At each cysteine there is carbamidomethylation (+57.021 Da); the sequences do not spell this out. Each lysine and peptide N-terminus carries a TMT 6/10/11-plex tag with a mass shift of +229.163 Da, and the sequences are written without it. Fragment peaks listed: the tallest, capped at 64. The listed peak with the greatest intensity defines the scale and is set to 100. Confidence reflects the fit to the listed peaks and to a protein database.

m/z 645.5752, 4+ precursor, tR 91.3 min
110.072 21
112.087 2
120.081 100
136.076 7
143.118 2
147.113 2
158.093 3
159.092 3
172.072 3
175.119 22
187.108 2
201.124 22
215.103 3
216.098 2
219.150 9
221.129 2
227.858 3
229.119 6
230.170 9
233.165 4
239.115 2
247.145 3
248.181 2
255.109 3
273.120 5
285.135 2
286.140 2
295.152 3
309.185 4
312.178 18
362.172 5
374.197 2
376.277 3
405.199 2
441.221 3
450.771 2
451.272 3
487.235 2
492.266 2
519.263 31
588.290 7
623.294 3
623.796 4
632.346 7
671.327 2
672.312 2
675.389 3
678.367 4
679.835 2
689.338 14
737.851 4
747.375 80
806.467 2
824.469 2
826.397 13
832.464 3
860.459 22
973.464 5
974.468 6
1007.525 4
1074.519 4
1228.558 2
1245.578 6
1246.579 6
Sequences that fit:
1) SSDLDLFVDIGNTFHTFEHR [near certain, 99%]
Modifications: only the fixed ones; Calculated monoisotopic mass: 2578.2655 Da; Error: +2.4 ppm; Explained intensity: 89%; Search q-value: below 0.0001; Taxon: Drosophila melanogaster
Fragment matches: 120.081 -> imm(F), 747.375 -> b5, 519.263 -> b3, 860.459 -> b6, 175.119 -> y1, 201.124 -> internal DL-28, 110.072 -> imm(H), 312.178 -> y2, 689.338 -> y5, 826.397 -> y6, 219.150 -> internal FV-28, 230.170 -> tag ion, 588.290 -> y4, 632.346 -> b4, 229.119 -> internal DL, 974.468 -> y16^2, 1246.579 -> y10 iso1, 1245.578 -> y10, 362.172 -> internal FVD, 973.464 -> y7, 273.120 -> internal GNT, 1007.525 -> b7, 1074.519 -> y8, 158.093 -> y1-17, 215.103 -> internal VD, 255.109 -> internal GNT-18, 441.221 -> y3, 247.145 -> internal FV, 623.294 -> y10^2, 832.464 -> a6, 295.152 -> y2-17, 172.072 -> internal GN, 216.098 -> internal NT, 239.115 -> internal HT, 187.108 -> internal VD-28, 672.312 -> y5-17, 286.140 -> internal DIG, 285.135 -> internal FH, 671.327 -> y5-18, 487.235 -> y7^2, 679.835 -> y11^2, 112.087 -> imm(R-17), 1228.558 -> y10-17

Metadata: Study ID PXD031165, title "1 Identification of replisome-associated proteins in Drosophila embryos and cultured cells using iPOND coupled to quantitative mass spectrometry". The biological source of the sample is Drosophila melanogaster. Digestion protease: trypsin. Tandem mass spectra were obtained by HCD.